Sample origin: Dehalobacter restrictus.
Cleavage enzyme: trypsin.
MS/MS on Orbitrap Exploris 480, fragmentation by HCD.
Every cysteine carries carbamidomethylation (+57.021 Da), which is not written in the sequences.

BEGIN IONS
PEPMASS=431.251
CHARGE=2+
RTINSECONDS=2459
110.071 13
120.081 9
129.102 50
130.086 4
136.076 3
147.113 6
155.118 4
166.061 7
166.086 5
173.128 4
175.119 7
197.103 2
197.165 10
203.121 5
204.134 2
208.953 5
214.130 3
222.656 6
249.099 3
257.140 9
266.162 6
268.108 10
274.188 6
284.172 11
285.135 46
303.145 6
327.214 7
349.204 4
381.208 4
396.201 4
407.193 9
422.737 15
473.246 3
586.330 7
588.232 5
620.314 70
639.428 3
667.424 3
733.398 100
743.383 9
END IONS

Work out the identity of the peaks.
m/z 166.086: y1
m/z 407.193: y4
m/z 620.314: y6
m/z 733.398: y7
m/z 422.737: precursor-NH3 2+
m/z 214.130: int(GR)
m/z 327.214: int(LGR)
m/z 120.081: immonium F

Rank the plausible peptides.
KLGRPSGF
Certainty: 0.98

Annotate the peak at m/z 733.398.
The ion observed at m/z 733.398 is y7. It represents the last 7 residues (LGRPSGF), charge 1+.

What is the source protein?
Formate--tetrahydrofolate ligase (fhs, A0A857DEV4), residues 501 to 508.